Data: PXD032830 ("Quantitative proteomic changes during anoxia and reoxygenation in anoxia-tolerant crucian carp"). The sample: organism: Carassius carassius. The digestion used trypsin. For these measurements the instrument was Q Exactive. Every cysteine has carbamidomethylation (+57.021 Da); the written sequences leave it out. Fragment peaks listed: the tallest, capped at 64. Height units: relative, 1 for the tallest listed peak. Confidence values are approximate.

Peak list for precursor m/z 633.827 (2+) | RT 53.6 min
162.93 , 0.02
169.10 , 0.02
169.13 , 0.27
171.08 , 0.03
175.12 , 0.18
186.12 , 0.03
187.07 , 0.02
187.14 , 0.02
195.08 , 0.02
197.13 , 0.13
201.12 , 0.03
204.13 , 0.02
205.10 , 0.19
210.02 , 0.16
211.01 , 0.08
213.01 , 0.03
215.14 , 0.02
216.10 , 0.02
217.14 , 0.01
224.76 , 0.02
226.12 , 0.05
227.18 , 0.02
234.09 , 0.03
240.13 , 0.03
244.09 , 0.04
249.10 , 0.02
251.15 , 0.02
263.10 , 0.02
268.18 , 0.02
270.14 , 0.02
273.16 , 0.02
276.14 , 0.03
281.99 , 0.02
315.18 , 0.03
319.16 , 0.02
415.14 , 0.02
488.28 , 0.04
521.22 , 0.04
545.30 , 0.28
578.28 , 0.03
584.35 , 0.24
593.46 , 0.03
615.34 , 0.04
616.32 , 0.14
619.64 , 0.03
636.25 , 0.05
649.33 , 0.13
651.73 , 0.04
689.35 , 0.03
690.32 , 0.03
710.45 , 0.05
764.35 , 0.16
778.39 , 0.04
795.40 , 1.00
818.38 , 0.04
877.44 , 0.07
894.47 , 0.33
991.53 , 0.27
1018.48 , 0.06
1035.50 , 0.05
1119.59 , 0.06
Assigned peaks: 175.12 -> y1; 545.30 -> y5; 795.40 -> y7; 894.47 -> y8; 991.53 -> y9; 1119.59 -> y11; 205.10 -> b2; 276.14 -> b3; 778.39 -> y7-NH3; 877.44 -> y8-NH3; 169.10 -> internal-AP; 169.13 -> internal-PV-CO; 197.13 -> internal-PV; 226.12 -> internal-GAP
Suggested sequence: FGAPVYSPVSSR (very strong, 99%)
Modified residues: none | Chemical formula: C58H87N15O17 | Calculated mass: 1265.6404 Da | Bonds covered: 7 of 11 | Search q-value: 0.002 | Specificity: one end was not made by the enzyme